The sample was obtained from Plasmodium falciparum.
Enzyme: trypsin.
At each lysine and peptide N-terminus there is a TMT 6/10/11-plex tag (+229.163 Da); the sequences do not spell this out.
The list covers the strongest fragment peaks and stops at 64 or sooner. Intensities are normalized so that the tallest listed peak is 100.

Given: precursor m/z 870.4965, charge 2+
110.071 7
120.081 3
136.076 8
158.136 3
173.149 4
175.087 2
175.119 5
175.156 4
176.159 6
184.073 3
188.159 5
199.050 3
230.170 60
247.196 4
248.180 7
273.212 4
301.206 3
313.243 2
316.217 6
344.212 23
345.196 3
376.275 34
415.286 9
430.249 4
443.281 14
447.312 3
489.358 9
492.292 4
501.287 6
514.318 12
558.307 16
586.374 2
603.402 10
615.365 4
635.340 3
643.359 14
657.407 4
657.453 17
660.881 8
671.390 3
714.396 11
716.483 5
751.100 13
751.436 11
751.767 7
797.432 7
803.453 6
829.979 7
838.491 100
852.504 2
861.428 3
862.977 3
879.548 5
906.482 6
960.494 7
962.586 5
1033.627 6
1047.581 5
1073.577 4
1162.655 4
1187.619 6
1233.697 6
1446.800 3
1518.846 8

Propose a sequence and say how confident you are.
- NVAEAM[+15.9949]YLNIK (prob. 99%)

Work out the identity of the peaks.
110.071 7 ?
120.081 3 ?
136.076 8 Imm-Y
158.136 3 ?
173.149 4 ?
175.087 2 ?
175.119 5 ?
175.156 4 ?
176.159 6 ?
184.073 3 ?
188.159 5 ?
199.050 3 ?
230.170 60 cleaved tag
247.196 4 ?
248.180 7 ?
273.212 4 ?
301.206 3 ?
313.243 2 ?
316.217 6 a1
344.212 23 b1
345.196 3 ?
376.275 34 y1
415.286 9 a2
430.249 4 ?
443.281 14 b2
447.312 3 ?
489.358 9 y2
492.292 4 ?
501.287 6 ?
514.318 12 b3
558.307 16 ?
586.374 2 y3-NH3
603.402 10 y3
615.365 4 a4
635.340 3 ?
643.359 14 b4
657.407 4 ?
657.453 17 ?
660.881 8 ?
671.390 3 ?
714.396 11 b5
716.483 5 y4
751.100 13 ?
751.436 11 ?
751.767 7 ?
797.432 7 b6-CH4SO
803.453 6 ?
829.979 7 ?
838.491 100 prec-CH4SO 2+
852.504 2 ?
861.428 3 b6
862.977 3 ?
879.548 5 y5
906.482 6 ?
960.494 7 b7-CH4SO
962.586 5 y6-CH4SO
1033.627 6 y7-CH4SO
1047.581 5 ?
1073.577 4 b8-CH4SO
1162.655 4 ?
1187.619 6 b9-CH4SO
1233.697 6 y9-CH4SO
1446.800 3 ?
1518.846 8 ?